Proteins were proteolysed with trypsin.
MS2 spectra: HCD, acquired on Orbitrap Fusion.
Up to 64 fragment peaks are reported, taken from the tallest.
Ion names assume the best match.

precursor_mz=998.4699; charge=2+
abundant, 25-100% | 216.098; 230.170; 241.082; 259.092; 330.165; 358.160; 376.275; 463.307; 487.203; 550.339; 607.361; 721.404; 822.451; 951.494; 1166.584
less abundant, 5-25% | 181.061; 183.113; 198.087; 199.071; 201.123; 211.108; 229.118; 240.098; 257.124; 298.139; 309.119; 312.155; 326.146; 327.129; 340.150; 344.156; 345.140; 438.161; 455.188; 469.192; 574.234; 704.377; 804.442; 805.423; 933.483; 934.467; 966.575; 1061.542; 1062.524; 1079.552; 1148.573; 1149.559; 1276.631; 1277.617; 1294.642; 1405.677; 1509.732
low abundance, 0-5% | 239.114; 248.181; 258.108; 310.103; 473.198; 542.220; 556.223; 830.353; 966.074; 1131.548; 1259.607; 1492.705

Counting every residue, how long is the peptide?
A total of 16 residues.

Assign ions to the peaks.
241.082 = b2-H2O, 358.160 = b3, 822.451 = y6, 607.361 = y4, 1166.584 = y9, 721.404 = y5, 951.494 = y7, 259.092 = b2, 463.307 = y2, 230.170 = intact tag, 376.275 = y1, 487.203 = b4, 330.165 = a3, 550.339 = y3, 216.098 = internal SQ, 1079.552 = y8, 327.129 = internal ESQ-H2O, 229.118 = internal EV, 1294.642 = y10, 1277.617 = y10-NH3, 1062.524 = y8-NH3, 340.150 = b3-H2O, 933.483 = y7-H2O, 344.156 = internal SQQ, 240.098 = internal QE-H2O, 1149.559 = y9-NH3, 1148.573 = y9-H2O, 704.377 = y5-NH3, 1509.732 = y12, 805.423 = y6-NH3, 326.146 = internal SQQ-H2O, 345.140 = internal ESQ, 934.467 = y7-NH3, 198.087 = internal SQ-H2O, 201.123 = internal EV-CO, 574.234 = b5, 469.192 = b4-H2O, 1276.631 = y10-H2O, 804.442 = y6-H2O, 1405.677 = y11-NH3, 211.108 = internal EV-H2O, 1061.542 = y8-H2O, 257.124 = internal QQ, 473.198 = internal ESQQ, 556.223 = b5-H2O, 830.353 = b7, 1492.705 = y12-NH3, 258.108 = internal QE

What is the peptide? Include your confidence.
[Acetyl]-SEVESQQSQETNGSSK[TMT6plex] [firm, 99%]

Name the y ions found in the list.
y1, y2, y3, y4, y5, y6, y7, y8, y9, y10 and y12.

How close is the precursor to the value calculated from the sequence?
The calculated m/z is 998.4689, so the error is +1.0 ppm.